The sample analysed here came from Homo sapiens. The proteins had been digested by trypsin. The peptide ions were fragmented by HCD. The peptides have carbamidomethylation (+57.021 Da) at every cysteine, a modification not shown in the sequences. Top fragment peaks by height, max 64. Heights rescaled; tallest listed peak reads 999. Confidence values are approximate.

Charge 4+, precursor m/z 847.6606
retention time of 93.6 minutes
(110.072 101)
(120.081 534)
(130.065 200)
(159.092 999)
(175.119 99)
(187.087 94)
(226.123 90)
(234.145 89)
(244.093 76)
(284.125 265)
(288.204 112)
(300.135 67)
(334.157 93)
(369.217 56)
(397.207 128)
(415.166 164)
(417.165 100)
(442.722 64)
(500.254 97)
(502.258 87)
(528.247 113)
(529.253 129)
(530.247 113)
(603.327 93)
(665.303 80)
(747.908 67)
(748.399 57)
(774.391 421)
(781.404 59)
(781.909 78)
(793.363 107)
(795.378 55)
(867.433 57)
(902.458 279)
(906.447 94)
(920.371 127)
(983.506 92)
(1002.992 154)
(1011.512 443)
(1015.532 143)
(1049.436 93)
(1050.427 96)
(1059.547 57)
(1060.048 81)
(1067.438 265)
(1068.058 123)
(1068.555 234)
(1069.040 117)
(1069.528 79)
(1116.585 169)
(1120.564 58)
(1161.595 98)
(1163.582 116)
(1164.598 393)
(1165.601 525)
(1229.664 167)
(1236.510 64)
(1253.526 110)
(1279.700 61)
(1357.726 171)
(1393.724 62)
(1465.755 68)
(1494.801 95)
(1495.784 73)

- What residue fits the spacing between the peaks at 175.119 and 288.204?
  A gap of 113.085 fits leucine or isoleucine (L/I), residue mass 113.084.

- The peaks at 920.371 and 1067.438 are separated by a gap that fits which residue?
  Observed 147.067, residue mass 147.068, matched to phenylalanine (F).

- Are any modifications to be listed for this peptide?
  No modifications to list.

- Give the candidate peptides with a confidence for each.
  AGFGNQESEFWLGNENLHQLTLQGNWELR (very strong, 99%)

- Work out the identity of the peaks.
  175.119 (y1), 288.204 (y2), 603.327 (y4), 774.391 (y6), 902.458 (y7), 1015.532 (y8), 1116.585 (y9), 1229.664 (y10), 1357.726 (y11), 1494.801 (y12), 1011.512 (y17++), 1068.058 (y18++), 920.371 (b9), 1067.438 (b10), 1253.526 (b11), 442.722 (y7-H2O++), 1002.992 (y17-NH3++), 1059.547 (y18-NH3++), 1049.436 (b10-H2O), 1050.427 (b10-NH3), 1236.510 (b11-NH3), 244.093 (internal-NE), 334.157 (internal-FW), 110.072 (H immonium), 120.081 (F immonium), 159.092 (W immonium), 1060.048 (y18-NH3++ M+1), 1068.555 (y18++ M+1)

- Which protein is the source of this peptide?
  Ficolin-3 (FCN3, O75636), residues 152 to 180.